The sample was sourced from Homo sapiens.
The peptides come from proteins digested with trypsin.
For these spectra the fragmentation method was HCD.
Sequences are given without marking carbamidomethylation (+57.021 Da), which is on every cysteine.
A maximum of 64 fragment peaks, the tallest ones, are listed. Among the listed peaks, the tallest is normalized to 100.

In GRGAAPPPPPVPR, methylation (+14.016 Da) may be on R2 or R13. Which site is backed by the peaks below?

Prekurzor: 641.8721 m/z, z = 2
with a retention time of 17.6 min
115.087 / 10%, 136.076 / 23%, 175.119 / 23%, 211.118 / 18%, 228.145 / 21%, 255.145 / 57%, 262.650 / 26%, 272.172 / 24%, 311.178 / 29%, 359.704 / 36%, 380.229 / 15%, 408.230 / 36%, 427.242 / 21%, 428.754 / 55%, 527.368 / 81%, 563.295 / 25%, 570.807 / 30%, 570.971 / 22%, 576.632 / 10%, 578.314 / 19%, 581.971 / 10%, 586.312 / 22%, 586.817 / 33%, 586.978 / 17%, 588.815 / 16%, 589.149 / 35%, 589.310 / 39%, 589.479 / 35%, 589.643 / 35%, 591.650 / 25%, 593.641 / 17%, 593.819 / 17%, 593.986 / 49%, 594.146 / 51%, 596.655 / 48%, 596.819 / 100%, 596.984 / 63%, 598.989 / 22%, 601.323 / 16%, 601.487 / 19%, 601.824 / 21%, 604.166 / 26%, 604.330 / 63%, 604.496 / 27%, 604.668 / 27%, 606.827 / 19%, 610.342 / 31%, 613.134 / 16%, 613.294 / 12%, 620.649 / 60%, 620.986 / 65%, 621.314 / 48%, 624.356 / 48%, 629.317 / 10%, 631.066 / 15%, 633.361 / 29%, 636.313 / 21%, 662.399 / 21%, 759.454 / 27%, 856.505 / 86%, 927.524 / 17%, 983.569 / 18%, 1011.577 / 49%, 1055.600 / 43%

The modification resides on R2; written in full, GR[+14.0157]GAAPPPPPVPR. Agreement with y8^2+ at 428.754, y8 at 856.505 and b11 at 1011.577 is found for R2 but not for R13.

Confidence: 99%
Marked peaks:
y1	175.119
b2-NH3	211.118
b2	228.145
y2-NH3	255.145
b6^2+	262.650
y2	272.172
b7^2+	311.178
b8^2+	359.704
y7^2+	380.229
b9^2+	408.230
b5	427.242
y8^2+	428.754
b7-NH3	604.330
p-NH3^2+	633.361
y6	662.399
y7	759.454
y8	856.505
b11	1011.577
y11	1055.600